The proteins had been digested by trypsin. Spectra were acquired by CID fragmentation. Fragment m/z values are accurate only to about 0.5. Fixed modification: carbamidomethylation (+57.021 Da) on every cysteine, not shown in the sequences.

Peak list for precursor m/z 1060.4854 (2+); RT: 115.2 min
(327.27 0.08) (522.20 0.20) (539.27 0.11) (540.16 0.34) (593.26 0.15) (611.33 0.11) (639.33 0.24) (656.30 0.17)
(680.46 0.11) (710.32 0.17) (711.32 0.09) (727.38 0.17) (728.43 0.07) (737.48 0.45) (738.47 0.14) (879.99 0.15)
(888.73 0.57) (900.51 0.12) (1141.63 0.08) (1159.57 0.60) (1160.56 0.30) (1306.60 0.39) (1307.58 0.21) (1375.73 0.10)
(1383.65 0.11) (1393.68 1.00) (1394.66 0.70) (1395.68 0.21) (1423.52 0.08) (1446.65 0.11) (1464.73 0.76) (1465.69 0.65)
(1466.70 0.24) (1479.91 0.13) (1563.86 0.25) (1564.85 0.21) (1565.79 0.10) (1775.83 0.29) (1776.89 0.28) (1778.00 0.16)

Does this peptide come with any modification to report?
No, none.

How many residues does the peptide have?
Its length is 20 residues.

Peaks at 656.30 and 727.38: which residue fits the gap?
The step is 71.08; alanine (A) has residue mass 71.04 and matches it.

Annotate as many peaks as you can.
327.27 is b3-H2O, 522.20 is y4, 539.27 is b5-H2O, 540.16 is b5-NH3, 593.26 is y5, 639.33 is b6-NH3, 656.30 is b6, 680.46 is y6, 710.32 is b7-NH3, 711.32 is b7-NH3 isotope, 727.38 is b7, 728.43 is b7 isotope, 737.48 is y7, 738.47 is y7 isotope, 888.73 is y17^2, 900.51 is y8, 1141.63 is y11-H2O, 1159.57 is y11, 1160.56 is y11 isotope, 1306.60 is y12, 1307.58 is y12 isotope, 1375.73 is y13-H2O, 1383.65 is b13, 1393.68 is y13, 1394.66 is y13 isotope, 1423.52 is b14-NH3, 1446.65 is y14-H2O, 1464.73 is y14, 1465.69 is y14 isotope, 1563.86 is y15, 1564.85 is y15 isotope, 1775.83 is y17, 1776.89 is y17 isotope

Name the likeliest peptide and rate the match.
QTDPDVASFDSGYGSAYLAR
Match confidence: 99%

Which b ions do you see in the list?
b6, b7 and b13.

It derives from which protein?
1,4-dihydroxy-2-naphthoyl-CoA synthase (menB, A0A150WP56, Bdellovibrio bacteriovorus), residues 168 to 187.

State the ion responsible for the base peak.
m/z 1393.68 is y13: the last 13 residues (SFDSGYGSAYLAR), charge 1+.